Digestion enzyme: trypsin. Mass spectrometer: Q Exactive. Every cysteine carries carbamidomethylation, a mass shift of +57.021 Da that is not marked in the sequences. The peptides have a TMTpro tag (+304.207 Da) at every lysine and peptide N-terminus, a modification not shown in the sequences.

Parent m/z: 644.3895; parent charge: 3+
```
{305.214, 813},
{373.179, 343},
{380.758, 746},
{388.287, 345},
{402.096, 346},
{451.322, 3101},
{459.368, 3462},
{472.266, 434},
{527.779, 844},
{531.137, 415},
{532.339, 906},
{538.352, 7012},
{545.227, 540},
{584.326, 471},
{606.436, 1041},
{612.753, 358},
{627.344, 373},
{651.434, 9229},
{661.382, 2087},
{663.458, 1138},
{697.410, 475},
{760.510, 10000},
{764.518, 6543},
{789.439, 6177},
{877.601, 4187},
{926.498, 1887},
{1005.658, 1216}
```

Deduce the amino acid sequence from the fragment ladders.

A neutral mass of 1930.147 Da follows from the precursor at m/z 644.3895 with charge 3+.

y series from the C-terminal end, starting value H2O + H+ (19.018):
y1 451.322: +432.304 = K(+304.21)
y2 538.352: +87.030 = S
y3 651.434: +113.082 = L/I
y4 764.518: +113.084 = L/I
y5 877.601: +113.083 = L/I
y6 1005.658: +128.057 = Q
Remaining mass between the last y ion and MH+: 925.50 = a gap, not read here

Stepping through the b ions from the N-terminus, beginning from a proton (1.007):
b2 532.339: +531.332 = a gap that may be A + R, or L/I + N, or Q + V, after taking off the terminal +304.21 (this step gives no order)
b3 661.382: +129.043 = E
b4 789.439: +128.057 = Q
b5 926.498: +137.059 = H

These steps get as far as <531.332>EQHQLLLSK, leaving the gaps open. L stands for leucine or isoleucine, which have the same mass.

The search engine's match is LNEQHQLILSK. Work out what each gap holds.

(+304.21)-LN weighs 531.334, for the gap of 531.332.
Calculated mass 1930.150 Da; observed 1930.147 Da.

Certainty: 99%
Explained peaks:
cleaved tag: 305.214
y1: 451.322
b6++: 527.779
b2: 532.339
y2: 538.352
b7++: 584.326
y3: 651.434
b3: 661.382
b9++: 697.410
y4: 764.518
b4: 789.439
y5: 877.601
b5: 926.498
y6: 1005.658